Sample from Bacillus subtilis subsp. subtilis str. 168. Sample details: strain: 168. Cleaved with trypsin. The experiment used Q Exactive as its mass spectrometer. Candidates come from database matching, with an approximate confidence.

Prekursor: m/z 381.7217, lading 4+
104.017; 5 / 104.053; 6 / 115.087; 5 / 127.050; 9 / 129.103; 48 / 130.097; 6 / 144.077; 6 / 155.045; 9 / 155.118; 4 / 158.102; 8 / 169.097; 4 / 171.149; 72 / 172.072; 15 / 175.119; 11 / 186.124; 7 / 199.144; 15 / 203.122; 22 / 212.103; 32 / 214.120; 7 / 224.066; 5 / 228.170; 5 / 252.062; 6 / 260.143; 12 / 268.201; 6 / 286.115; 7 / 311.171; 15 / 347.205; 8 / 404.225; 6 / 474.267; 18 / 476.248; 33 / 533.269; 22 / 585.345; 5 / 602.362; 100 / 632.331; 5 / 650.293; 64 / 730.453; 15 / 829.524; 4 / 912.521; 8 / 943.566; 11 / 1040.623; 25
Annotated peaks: 129.103 -> y1-18; 171.149 -> a2; 199.144 -> b2; 286.115 -> int. NGN; 311.171 -> int. PNV; 602.362 -> y5; 730.453 -> y6; 829.524 -> y7; 943.566 -> y8; 1040.623 -> y9
Peptide candidates:
* VVNGNPNVKPTTRK, 0.90
Mods: none
Molecular formula: C65H114N22O20
Theoretical neutral mass: 1522.8580 Da
Precursor mass error: -0.2 ppm
Share of listed intensity explained: 47%
Backbone bonds with an ion: 6 of 13
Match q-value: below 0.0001
Protein: Catabolite control protein A (ccpA, P25144)
Organism: Bacillus subtilis
Observed mass: 1522.858 Da
Order not fixed by the main ion series: N3-N5, P10-K14